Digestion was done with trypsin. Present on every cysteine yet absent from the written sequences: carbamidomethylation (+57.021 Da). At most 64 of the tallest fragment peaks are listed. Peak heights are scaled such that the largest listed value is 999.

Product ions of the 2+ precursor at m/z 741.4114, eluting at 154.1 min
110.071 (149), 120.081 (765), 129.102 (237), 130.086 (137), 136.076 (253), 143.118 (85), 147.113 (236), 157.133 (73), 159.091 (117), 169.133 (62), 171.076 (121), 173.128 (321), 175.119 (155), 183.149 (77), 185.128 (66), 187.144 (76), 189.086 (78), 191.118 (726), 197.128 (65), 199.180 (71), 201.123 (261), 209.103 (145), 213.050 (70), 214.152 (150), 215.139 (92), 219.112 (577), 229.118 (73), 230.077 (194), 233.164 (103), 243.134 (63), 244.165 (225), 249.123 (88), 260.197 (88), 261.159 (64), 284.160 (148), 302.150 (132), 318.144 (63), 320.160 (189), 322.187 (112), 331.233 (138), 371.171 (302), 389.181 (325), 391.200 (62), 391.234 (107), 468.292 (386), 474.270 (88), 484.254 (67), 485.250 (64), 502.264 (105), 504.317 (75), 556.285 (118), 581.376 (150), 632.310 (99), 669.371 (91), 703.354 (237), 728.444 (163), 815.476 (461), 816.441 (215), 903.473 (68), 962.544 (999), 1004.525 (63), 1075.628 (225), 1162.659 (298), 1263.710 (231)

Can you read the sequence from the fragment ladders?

The neutral mass calculated from the precursor m/z 741.4114 and charge 2+ is 1480.808 Da.

y ions, from the C-terminus, starting at water plus a proton (19.018):
y1 147.113: +128.095 = K
y2 260.197: +113.084 = L/I
y3 331.233: +71.036 = A
y4 468.292: +137.059 = H
y5 581.376: +113.084 = L/I
y6 728.444: +147.068 = F
y7 815.476: +87.032 = S
y8 962.544: +147.068 = F
y9 1075.628: +113.084 = L/I
y10 1162.659: +87.031 = S
y11 1263.710: +101.051 = T
From: last y ion; to: whole peptide (MH+); difference: 218.11 = a gap, perhaps A + F

b fragments, read from the N-terminus, starting with one proton (1.007):
b2 219.112: +218.105 = a gap, perhaps A + F
b3 320.160: +101.048 = T

Reading, N- to C-terminus: [gap 218.105]TSLFSFLHALK (unresolved stretches are given as masses). Any L could be I.

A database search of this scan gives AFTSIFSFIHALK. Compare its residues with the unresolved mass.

- AF: calculated 218.106, observed 218.105
Its calculated mass is 1480.808 Da, and the precursor gives 1480.808.

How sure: 99%
Labelled peaks:
* 147.113 = y_1
* 260.197 = y_2
* 331.233 = y_3
* 468.292 = y_4
* 581.376 = y_5
* 728.444 = y_6
* 815.476 = y_7
* 962.544 = y_8
* 1075.628 = y_9
* 1162.659 = y_10
* 1263.710 = y_11
* 219.112 = b_2
* 320.160 = b_3
* 129.102 = y_1-H2O
* 130.086 = y_1-NH3
* 302.150 = b_3-H2O
* 389.181 = b_4-H2O
* 502.264 = b_5-H2O
* 191.118 = a_2
* 157.133 = internal AL-CO
* 171.076 = internal TS-H2O
* 173.128 = internal SI-CO
* 185.128 = internal AL
* 189.086 = internal TS
* 201.123 = internal SI
* 209.103 = internal HA
* 233.164 = internal IF-CO
* 249.123 = internal FT
* 261.159 = internal IF
* 322.187 = internal IHA
* 485.250 = internal SFIH
* 110.071 = immonium H
* 120.081 = immonium F